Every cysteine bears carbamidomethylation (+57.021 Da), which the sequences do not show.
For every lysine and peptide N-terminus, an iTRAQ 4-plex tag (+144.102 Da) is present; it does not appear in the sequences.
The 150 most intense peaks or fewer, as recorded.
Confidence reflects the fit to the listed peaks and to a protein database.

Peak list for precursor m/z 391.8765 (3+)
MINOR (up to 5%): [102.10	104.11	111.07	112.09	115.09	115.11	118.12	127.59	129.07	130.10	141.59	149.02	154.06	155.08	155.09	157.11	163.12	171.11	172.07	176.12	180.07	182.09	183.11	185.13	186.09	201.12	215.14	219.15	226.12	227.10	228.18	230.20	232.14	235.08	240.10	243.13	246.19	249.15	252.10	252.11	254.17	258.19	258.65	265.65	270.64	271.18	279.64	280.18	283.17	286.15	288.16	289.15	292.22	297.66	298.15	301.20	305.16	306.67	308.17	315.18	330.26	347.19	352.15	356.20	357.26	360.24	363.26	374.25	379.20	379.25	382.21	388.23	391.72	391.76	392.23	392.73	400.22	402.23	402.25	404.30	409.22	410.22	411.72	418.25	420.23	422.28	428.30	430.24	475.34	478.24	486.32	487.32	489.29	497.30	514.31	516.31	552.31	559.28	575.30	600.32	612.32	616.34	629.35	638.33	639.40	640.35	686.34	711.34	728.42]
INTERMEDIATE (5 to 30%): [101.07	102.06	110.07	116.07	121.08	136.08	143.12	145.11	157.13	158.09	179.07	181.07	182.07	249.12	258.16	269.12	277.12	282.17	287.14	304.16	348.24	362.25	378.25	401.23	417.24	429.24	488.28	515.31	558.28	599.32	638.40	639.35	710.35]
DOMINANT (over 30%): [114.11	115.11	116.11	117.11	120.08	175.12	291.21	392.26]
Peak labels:
101.07: Imm-Q
102.06: Imm-E
110.07: Imm-H
111.07: Imm-H isotope
112.09: Imm-R-NH3
114.11: reporter
115.11: reporter
115.11: reporter
116.11: reporter
117.11: reporter
118.12: reporter isotope
120.08: Imm-F
121.08: Imm-F isotope
141.59: b1++
145.11: whole tag
157.11: y1-H2O
157.13: internal AI-CO
158.09: y1-NH3
175.12: y1
176.12: y1 isotope
185.13: internal AI
215.14: internal IE-CO
243.13: internal IE
249.12: internal FE-CO
254.17: a1
270.64: b3-H2O++
277.12: internal FE
279.64: b3++
282.17: b1
283.17: b1 isotope
286.15: y2-H2O
287.14: y2-NH3
304.16: y2
305.16: y2 isotope
400.22: y3-NH3
417.24: y3
418.25: y3 isotope
429.24: b2
430.24: b2 isotope
488.28: y4
489.29: y4 isotope
558.28: b3
559.28: b3 isotope
599.32: y5-NH3
600.32: y5-NH3 isotope
616.34: y5
686.34: b4
Interpretation: HFEQAIER (confidence 99%)
Precursor mass error: +1.4 ppm
Bonds covered: 7 of 7
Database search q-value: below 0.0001
Precursor neutral mass: 1172.608 Da

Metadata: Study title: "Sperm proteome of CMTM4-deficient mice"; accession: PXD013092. The sample comes from Mus musculus. Recorded for this sample: material: sperm; itraq mix: Cmtm4 knockout and wild type. The protease here was trypsin. MS/MS acquired on Q Exactive.